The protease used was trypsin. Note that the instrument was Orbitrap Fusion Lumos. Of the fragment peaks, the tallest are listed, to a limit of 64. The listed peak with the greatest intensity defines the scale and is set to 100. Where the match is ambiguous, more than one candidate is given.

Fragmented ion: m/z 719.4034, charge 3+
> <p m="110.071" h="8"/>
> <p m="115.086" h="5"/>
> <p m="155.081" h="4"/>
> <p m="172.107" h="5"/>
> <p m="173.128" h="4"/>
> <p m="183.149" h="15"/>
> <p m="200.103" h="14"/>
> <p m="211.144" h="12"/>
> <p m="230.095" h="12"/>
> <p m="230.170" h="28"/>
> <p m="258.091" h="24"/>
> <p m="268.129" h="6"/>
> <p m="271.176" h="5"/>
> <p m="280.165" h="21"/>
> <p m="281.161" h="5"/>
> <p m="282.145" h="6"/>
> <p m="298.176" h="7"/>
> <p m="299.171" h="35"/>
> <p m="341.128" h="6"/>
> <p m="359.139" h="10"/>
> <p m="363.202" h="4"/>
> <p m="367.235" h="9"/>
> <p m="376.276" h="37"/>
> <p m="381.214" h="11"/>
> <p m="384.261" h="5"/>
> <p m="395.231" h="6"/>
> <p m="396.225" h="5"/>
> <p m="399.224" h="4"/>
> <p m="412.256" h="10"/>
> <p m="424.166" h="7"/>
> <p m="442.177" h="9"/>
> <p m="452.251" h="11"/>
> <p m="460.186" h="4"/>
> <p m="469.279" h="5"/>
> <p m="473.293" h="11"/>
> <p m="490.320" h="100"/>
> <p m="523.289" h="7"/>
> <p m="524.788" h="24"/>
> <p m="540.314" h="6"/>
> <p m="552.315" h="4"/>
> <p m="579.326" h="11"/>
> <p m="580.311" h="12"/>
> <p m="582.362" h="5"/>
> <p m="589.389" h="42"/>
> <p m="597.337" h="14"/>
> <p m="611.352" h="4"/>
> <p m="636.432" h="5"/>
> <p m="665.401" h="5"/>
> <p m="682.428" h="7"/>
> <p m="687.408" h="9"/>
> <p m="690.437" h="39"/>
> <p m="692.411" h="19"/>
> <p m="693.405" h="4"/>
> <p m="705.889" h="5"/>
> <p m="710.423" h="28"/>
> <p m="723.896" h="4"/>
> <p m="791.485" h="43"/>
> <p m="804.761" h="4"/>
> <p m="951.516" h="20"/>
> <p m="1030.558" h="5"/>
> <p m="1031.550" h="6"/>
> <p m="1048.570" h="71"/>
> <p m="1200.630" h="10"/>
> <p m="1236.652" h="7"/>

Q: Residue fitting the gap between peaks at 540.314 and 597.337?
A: The step is 57.023; glycine (G) has residue mass 57.021 and matches it.

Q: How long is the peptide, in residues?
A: Peptide length = 19 residues.

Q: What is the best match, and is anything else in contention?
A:
1) QAVLGAGLPLSTPC(cam)TTVNK(tmt)	99%

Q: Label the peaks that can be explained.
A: 172.107 [a(2)] | 183.149 [int(LP-CO)] | 200.103 [b(2)] | 211.144 [int(LP)] | 230.095 [int(PC(cam)-CO)] | 230.170 [cleaved tag] | 258.091 [int(PC(cam))] | 271.176 [a(3)] | 280.165 [int(PLS-H2O)] | 281.161 [b(3)-H2O] | 282.145 [b(3)-NH3] | 298.176 [int(PLS)] | 299.171 [b(3)] | 341.128 [int(TPC(cam)-H2O)] | 359.139 [int(TPC(cam))] | 376.276 [y(1)] | 384.261 [a(4)] | 395.231 [b(4)-NH3] | 399.224 [int(PLST)] | 412.256 [b(4)] | 452.251 [b(5)-NH3] | 460.186 [int(TPC(cam)T)] | 469.279 [b(5)] | 473.293 [y(2)-NH3] | 490.320 [y(2)] | 523.289 [b(6)-NH3] | 524.788 [y(7)++] | 540.314 [b(6)] | 579.326 [b(7)-H2O] | 580.311 [b(7)-NH3] | 589.389 [y(3)] | 597.337 [b(7)] | 682.428 [a(8)] | 690.437 [y(4)] | 692.411 [b(8)-H2O] | 710.423 [b(8)] | 723.896 [y(11)++] | 791.485 [y(5)] | 951.516 [y(6)] | 1030.558 [y(7)-H2O] | 1031.550 [y(7)-NH3] | 1048.570 [y(7)] | 1236.652 [y(9)]

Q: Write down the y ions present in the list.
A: y1, y2, y3, y4, y5, y6, y7, y9 and y11.